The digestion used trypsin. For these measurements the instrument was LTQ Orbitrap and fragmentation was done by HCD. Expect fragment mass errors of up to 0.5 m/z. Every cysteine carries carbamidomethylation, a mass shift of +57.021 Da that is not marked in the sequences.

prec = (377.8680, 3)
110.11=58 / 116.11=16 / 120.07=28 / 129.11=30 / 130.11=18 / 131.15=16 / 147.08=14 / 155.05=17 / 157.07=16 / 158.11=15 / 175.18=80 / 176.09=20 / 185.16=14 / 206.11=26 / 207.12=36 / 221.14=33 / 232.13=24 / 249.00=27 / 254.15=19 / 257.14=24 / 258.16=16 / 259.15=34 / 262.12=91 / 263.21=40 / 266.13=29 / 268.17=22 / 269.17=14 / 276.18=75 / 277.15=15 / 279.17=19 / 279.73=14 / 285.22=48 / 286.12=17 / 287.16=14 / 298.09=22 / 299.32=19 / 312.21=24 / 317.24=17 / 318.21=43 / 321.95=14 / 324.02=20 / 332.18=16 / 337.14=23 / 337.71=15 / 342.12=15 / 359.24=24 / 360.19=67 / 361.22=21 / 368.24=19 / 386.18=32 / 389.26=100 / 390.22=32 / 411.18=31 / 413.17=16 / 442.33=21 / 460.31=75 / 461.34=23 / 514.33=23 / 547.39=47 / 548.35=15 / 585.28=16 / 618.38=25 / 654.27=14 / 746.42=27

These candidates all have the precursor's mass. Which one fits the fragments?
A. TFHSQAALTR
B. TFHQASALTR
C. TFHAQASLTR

B fits best. How many b and y ions match? 10 for A, 14 for B and 10 for C.

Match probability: 99%
Assigned peaks:
y1 175.18
y2 276.18
y3 389.26
y4 460.31
y5 547.39
y6 618.38
y7 746.42
b3 386.18
b4 514.33
b5 585.28
b6^2 337.14
b6-18 654.27
a2 221.14
y8^2 or y4-18 442.33
immonium H 110.11
immonium F 120.07
y3 isotope 390.22
y4 isotope 461.34
y5 isotope 548.35